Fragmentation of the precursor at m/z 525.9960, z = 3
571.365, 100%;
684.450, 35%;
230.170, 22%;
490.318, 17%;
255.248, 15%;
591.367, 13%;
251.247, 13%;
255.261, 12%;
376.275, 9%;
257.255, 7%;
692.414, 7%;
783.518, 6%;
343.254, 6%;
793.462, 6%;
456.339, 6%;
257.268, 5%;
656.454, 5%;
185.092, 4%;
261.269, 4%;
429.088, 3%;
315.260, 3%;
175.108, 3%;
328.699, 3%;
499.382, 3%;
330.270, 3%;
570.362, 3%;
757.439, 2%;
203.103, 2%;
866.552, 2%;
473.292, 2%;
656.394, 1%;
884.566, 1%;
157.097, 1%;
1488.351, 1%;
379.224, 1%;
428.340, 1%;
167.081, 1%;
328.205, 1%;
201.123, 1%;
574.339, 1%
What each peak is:
| m/z | ion |
|---|---|
| 376.275 | y(1) +K(tmt) |
| 490.318 | y(2) +N |
| 591.367 | y(3) +T |
| 692.414 | y(4) +T |
| 793.462 | y(5) +T |
| 343.254 | b(1) +(tmt)-L |
| 456.339 | b(2) +L |
| 571.365 | b(3) +D |
| 684.450 | b(4) +I |
| 783.518 | b(5) +V |
| 884.566 | b(6) +T |
| 473.292 | y(2)-NH3 |
| 574.339 | y(3)-NH3 |
| 866.552 | b(6)-H2O |
| 315.260 | a(1) |
| 428.340 | a(2) |
| 656.454 | a(4) |
| 175.108 | TT-CO internal |
| 185.092 | TT-H2O internal |
| 201.123 | VT internal |
| 203.103 | TT internal |
| 230.170 | cleaved tag |
Sequence: (tmt)-LLDIVTTTNK(tmt), high, 99%
Chemical formula: C65[13C]8H128N14[15N]2O21; Calculated monoisotopic mass: 1574.9649 Da; Explained intensity: 76%; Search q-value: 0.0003

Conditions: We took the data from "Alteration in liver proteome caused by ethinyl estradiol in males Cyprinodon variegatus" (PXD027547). Sample organism: Cyprinodon variegatus. The sample: run type: fraction series; material: liver; sex: male; TMT mix: 5 ethinyl estradiol 100 ng/L pools and 5 solvent control (DMSO) pools; time: 7 days exposure. enzyme=trypsin. Spectra from LTQ Orbitrap Elite.